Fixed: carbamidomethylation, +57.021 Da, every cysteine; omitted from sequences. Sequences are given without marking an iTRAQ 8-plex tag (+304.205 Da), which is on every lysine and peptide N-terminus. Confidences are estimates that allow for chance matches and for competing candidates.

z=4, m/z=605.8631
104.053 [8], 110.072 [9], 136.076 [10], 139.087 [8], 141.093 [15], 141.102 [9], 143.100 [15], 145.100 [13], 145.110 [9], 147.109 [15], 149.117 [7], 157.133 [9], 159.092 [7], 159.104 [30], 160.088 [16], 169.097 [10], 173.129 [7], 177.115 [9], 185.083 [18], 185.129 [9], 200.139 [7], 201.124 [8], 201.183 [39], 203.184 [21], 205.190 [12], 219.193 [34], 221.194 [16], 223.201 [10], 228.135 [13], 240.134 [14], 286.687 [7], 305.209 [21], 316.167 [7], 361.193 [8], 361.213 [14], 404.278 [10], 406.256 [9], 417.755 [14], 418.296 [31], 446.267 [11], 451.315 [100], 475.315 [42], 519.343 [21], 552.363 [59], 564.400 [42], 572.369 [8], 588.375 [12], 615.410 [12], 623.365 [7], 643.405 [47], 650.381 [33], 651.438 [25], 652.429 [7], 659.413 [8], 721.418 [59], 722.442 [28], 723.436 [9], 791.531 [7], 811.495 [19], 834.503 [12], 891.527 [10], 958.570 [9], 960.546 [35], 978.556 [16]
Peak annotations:
  451.32 y1 +K
  564.40 y2 +I
  791.53 y4 +NI
  418.30 b1 +I
  475.32 b2 +G
  572.37 b3 +P
  643.41 b4 +A
  811.50 b6 +PA
  958.57 b7 +F
  723.44 y11-NH3 2+
  722.44 b5-H2O
  615.41 a4
  240.13 APA internal
  316.17 PAF internal
  305.21 intact tag
Peptide: IGPAPAFTGDTIALNIIK
Estimated confidence: 99%
Modified residues: only the fixed ones | Mass error: -2.8 ppm | Explained intensity: 34% | Cleavages seen: 9 of 17 | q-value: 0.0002 | Protein: Fibulin-2 (FBLN2, P98095) | Residues: 1106-1123 | Order taken from the database: P5-A6, T8-L14, N15-I16
Looks chimeric with: TLMALGSLAVTK, 3+, precursor 605.04. Ions: b2 519.34, y2 552.36, b3 650.38, b4 721.42, b5 834.50, b6 891.53, b7 978.56

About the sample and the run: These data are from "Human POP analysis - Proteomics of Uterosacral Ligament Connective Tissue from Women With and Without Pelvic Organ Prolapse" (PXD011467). Species of origin: Homo sapiens. Peptides were generated by digestion with trypsin. Recorded on Q Exactive.